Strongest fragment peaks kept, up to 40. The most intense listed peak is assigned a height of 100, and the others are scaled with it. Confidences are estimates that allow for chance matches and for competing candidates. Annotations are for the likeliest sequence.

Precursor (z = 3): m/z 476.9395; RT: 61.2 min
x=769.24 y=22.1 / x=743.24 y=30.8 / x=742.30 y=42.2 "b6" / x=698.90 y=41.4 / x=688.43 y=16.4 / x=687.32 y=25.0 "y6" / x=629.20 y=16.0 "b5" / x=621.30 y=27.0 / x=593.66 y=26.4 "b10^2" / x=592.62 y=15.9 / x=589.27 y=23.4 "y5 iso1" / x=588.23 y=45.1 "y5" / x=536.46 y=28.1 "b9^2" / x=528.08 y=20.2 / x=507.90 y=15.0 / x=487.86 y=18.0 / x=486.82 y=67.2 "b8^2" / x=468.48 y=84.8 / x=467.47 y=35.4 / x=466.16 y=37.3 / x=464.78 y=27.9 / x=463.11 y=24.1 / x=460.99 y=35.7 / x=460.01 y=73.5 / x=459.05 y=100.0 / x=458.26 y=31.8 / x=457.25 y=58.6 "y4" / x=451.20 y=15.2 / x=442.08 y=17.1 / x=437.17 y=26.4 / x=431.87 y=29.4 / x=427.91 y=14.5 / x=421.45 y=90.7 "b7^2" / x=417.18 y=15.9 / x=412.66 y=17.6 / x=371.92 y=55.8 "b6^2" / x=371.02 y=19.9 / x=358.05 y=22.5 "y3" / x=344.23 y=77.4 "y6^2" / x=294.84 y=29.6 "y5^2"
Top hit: RPFDLLVMVNPK (confidence 0.99)
Mods: none
Formula: C66H109N17O16S
Theoretical neutral mass: 1427.7959 Da
Precursor mass error: +0.5 ppm
Observed mass: 1427.797 Da
Order not shown by the fragments: R1-L5, P11-K12

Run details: Proteolytic enzyme: trypsin. Ions fragmented via CID. Fragment m/z values are accurate only to about 0.5.